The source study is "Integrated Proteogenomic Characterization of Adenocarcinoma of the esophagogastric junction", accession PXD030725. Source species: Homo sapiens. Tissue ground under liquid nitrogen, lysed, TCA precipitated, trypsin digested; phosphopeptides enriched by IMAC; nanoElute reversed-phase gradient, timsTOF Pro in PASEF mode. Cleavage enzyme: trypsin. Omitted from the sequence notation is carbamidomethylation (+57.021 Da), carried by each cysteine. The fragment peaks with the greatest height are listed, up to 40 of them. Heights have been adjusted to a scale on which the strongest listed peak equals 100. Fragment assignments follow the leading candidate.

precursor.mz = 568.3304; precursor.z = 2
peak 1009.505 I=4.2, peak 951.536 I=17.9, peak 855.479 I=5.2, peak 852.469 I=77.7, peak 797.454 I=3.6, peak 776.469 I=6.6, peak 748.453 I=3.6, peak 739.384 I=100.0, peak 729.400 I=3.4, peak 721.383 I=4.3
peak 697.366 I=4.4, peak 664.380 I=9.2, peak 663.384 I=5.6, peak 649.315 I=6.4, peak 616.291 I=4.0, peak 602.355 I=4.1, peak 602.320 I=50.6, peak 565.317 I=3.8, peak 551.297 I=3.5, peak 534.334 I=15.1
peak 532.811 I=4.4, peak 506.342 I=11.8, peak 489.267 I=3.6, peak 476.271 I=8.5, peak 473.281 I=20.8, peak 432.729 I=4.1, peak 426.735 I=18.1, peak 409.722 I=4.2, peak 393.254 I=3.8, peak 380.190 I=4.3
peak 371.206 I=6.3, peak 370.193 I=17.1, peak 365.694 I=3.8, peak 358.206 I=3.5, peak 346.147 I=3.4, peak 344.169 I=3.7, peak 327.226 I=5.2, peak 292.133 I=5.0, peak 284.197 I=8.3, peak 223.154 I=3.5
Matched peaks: 473.281 -> y5+ | 602.320 -> y6+ +E | 739.384 -> y7+ +H | 370.193 -> y7++ | 852.469 -> y8+ +L | 426.735 -> y8++ | 951.536 -> y9+ +V | 476.271 -> y9++ | 532.811 -> y10++ +L | 284.197 -> b3+ +ALV | 534.334 -> b5+ +LH | 663.384 -> b6+ +E | 776.469 -> b7+ +L | 721.383 -> y7-H2O+ | 506.342 -> a5+ | 380.190 -> int. LHE
Top hit: ALVLHELGAGR
ID confidence: 0.99
PTMs: none
Backbone bonds with an ion: 7 of 10
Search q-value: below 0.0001
From protein: Thymidine phosphorylase (TYMP, P19971)
Residues: 398-408
Taxon: Homo sapiens
Observed mass: 1134.646 Da
Termini: one end was not made by the enzyme
Order taken from the database: G8-R11